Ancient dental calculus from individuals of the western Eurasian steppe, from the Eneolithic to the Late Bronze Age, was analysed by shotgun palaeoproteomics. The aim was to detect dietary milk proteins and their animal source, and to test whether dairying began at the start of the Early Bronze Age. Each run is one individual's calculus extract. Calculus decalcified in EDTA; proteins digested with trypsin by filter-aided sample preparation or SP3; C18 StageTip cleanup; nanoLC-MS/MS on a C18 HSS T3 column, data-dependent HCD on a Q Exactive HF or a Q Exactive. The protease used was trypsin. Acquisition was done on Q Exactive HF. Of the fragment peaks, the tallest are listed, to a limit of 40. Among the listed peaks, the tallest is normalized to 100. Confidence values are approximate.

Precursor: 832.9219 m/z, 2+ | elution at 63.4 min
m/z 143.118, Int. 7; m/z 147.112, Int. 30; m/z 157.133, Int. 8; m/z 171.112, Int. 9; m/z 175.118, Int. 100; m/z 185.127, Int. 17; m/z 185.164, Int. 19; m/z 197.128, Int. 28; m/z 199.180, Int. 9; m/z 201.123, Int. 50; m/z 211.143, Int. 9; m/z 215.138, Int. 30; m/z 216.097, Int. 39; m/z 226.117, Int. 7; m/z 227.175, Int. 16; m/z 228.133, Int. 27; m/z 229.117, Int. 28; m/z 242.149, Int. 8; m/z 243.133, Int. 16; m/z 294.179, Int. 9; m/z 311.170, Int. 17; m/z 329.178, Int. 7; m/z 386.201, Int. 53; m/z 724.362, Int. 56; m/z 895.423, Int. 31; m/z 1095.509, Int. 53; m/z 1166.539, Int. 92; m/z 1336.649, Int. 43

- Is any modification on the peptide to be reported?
  Nope.

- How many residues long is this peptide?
  It has 16 residues.

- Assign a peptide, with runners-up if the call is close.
  NTLGIAAEGNPFADFK
How sure: 99%

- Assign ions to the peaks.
  internal LG-CO = 143.118; y1 = 147.112; internal IA-CO = 157.133; internal LG = 171.112; internal IA = 185.127; internal TL-H2O = 197.128; internal TL = 215.138; b2 = 216.097; internal GIA = 242.149; y2 = 294.179; b3-H2O = 311.170; b3 = 329.178; b4 = 386.201; y6 = 724.362; y8 = 895.423; y10 = 1095.509; y11 = 1166.539; y13 = 1336.649

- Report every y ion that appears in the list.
  y1, y2, y6, y8, y10, y11 and y13.

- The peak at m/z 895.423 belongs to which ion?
  Peak m/z 895.423 -> y8: the last 8 residues (GNPFADFK), charge 1+.

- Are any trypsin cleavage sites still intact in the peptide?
  The peptide contains none.